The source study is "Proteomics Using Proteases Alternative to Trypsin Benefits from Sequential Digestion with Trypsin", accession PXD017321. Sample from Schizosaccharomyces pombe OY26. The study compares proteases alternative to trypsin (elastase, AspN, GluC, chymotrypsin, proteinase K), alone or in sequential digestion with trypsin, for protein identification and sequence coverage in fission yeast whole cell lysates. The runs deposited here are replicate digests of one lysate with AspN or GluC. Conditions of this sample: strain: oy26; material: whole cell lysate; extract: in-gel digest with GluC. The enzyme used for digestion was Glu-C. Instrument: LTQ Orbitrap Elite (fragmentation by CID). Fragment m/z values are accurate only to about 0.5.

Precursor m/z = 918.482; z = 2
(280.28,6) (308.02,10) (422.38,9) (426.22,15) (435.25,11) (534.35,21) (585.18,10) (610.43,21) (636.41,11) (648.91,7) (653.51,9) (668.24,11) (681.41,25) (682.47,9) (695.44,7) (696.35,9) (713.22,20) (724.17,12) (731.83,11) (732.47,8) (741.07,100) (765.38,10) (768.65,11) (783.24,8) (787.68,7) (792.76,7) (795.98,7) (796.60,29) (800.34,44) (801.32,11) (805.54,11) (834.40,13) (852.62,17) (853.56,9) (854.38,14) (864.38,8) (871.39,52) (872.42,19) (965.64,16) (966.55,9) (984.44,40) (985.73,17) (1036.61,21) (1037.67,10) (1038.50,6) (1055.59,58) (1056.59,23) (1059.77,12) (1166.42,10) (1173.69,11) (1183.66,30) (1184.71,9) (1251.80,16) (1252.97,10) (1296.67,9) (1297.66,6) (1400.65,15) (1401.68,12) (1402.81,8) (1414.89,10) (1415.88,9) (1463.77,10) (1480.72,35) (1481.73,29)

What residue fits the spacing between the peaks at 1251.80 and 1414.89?
The observed gap, 163.09, agrees with the residue mass of tyrosine (Y), 163.06.

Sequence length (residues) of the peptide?
16 amino acid residues.

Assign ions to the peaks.
mz,ion
308.02,y2
422.38,y3
585.18,y4
713.22,y5
800.34,y6
871.39,y7
984.44,y8
1055.59,y9
1183.66,y10
1296.67,y11
648.91,y11^2
1480.72,y13
741.07,y13^2
805.54,y14^2
653.51,b6
852.62,b8
965.64,b9
1036.61,b10
1251.80,b12
1414.89,b13
695.44,y5-H2O
696.35,y5-NH3
783.24,y6-NH3
854.38,y7-NH3
1463.77,y13-NH3
435.25,b4-H2O
834.40,b8-H2O
801.32,y6 M+1
853.56,b8 M+1
872.42,y7 M+1
966.55,b9 M+1
1037.67,b10 M+1
1056.59,y9 M+1
1184.71,y10 M+1
1252.97,b12 M+1
1297.66,y11 M+1
1415.88,b13 M+1
1481.73,y13 M+1

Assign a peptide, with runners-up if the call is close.
IIEPSLKALASKYNC[+57.0215]E (0.99)